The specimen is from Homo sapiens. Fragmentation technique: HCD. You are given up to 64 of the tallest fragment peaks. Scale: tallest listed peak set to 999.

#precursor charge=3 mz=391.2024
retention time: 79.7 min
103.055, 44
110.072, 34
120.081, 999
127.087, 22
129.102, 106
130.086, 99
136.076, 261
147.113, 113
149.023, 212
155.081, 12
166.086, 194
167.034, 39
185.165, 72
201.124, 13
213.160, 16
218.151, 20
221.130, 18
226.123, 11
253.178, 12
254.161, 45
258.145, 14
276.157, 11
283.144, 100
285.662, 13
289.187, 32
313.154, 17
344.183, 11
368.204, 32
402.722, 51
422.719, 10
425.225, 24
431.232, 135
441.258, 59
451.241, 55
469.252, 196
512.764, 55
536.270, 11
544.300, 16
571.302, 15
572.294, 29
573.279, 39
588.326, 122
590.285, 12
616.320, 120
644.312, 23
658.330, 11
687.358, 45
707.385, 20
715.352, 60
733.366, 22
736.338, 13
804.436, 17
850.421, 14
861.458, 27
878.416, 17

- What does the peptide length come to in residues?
  Number of residues: 10.

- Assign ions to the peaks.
  147.113 y1 +K, 218.151 y2 +A, 289.187 y3 +A, 707.385 y6 +FRD, 804.436 y7 +P, 402.722 y7^2, 861.458 y8 +G, 431.232 y8^2, 512.764 y9^2 +Y, 129.102 y1-18, 130.086 y1-17, 201.124 y2-17, 422.719 y8-17^2, 283.144 a2, 127.087 internal GP-28, 155.081 internal GP, 658.330 internal PFRDAA, 120.081 immonium F, 136.076 immonium Y

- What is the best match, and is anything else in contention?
  FYGPFRDAAK (99%)

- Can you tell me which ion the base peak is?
  The signal at m/z 120.081 corresponds to immonium F, namely the immonium ion of phenylalanine.